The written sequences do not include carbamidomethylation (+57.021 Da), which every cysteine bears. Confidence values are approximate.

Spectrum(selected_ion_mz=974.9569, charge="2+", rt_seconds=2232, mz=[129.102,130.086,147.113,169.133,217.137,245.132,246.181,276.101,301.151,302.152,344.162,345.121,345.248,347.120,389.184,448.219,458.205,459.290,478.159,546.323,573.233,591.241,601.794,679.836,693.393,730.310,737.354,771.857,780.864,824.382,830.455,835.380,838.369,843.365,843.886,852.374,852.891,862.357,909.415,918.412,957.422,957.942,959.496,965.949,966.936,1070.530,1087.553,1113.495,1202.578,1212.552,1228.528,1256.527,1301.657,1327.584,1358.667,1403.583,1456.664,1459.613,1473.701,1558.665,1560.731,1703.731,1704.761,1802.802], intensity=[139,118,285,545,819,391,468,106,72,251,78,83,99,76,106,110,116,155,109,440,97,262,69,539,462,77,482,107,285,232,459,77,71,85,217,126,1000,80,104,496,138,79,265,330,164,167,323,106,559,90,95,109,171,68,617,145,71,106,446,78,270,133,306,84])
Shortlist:
#1 IMGSSN(+0.98)GVDQEHFSNVVK [99%]
Chemical formula: C82H129N23O30S | Theoretical neutral mass: 1947.8996 Da | Precursor error: -0.2 ppm | Intensity explained: 88% | Protein's organism: Homo sapiens | Measured neutral mass: 1947.899 Da | Order taken from the database: none
Labelled peaks: y1-H2O at 129.102 | y1-NH3 at 130.086 | y1 at 147.113 | a2 at 217.137 | b2 at 245.132 | y2 at 246.181 | internal MGS at 276.101 | internal SNV at 301.151 | b3 at 302.152 | y3 at 345.248 | internal GSSN(+0.98) at 347.120 | b4 at 389.184 | internal FSNV at 448.219 | b5-H2O at 458.205 | y4 at 459.290 | y5 at 546.323 | b6-H2O at 573.233 | b6 at 591.241 | y10++ at 601.794 | y12++ at 679.836 | y6 at 693.393 | b8-NH3 at 730.310 | y13++ at 737.354 | y14-H2O++ at 771.857 | y14++ at 780.864 | y15++ at 824.382 | y7 at 830.455 | b16-H2O++ at 843.365 | y16-H2O++ at 843.886 | b16++ at 852.374 | y16++ at 852.891 | b9 at 862.357 | y17-H2O++ at 909.415 | y17++ at 918.412 | y8 at 959.496 | precursor-H2O++ at 965.949 | y9-NH3 at 1070.530 | y9 at 1087.553 | y10 at 1202.578 | a12 at 1228.528 | b12 at 1256.527 | y11 at 1301.657 | y12 at 1358.667 | b13 at 1403.583 | y13-NH3 at 1456.664 | y13 at 1473.701 | y14 at 1560.731 | b16 at 1703.731 | y16 at 1704.761 | b17 at 1802.802

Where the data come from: Organism(s): Homo sapiens. The experiment used HCD for fragmentation.